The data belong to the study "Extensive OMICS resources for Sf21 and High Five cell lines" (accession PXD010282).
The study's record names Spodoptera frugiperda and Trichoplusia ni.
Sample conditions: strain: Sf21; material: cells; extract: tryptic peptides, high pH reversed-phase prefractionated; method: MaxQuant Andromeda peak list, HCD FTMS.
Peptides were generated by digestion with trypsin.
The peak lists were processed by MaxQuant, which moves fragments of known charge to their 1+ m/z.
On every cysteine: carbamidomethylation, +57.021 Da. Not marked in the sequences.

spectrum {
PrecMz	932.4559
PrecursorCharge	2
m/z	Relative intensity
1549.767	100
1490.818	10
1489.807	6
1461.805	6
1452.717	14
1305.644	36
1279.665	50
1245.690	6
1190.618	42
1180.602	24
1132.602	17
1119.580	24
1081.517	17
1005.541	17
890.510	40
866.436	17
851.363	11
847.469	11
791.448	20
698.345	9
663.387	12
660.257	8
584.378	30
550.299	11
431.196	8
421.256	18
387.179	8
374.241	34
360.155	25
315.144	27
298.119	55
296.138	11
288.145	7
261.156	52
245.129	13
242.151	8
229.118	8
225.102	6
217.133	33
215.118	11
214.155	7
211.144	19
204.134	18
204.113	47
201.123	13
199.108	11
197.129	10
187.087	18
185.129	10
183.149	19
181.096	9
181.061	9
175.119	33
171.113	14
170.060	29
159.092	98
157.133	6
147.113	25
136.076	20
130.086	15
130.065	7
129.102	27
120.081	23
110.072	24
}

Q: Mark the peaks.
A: 120.081 (immonium F) | 159.092 (immonium W) | 175.119 (y1) | 214.155 (internal QL-28) | 217.133 (internal PF-28) | 242.151 (internal QL) | 245.129 (internal PF) | 298.119 (b2-17) | 315.144 (b2) | 360.155 (internal PFD) | 421.256 (y3) | 431.196 (internal PFDA) | 550.299 (y4) | 663.387 (y5) | 791.448 (y6) | 890.510 (y7) | 1005.541 (y8) | 1119.580 (y9) | 1190.618 (y10) | 1305.644 (y11) | 1452.717 (y12) | 1549.767 (y13)

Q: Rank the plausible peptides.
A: WQPFDANDVQLEFVR
Probability correct: 0.99

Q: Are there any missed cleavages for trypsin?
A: No.

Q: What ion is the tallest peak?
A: It is y13 at m/z 1549.767: the last 13 residues (PFDANDVQLEFVR), charge 1+.

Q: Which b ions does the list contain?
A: b2.

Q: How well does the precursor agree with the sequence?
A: m/z (calc) = 932.4549; error = +1.1 ppm.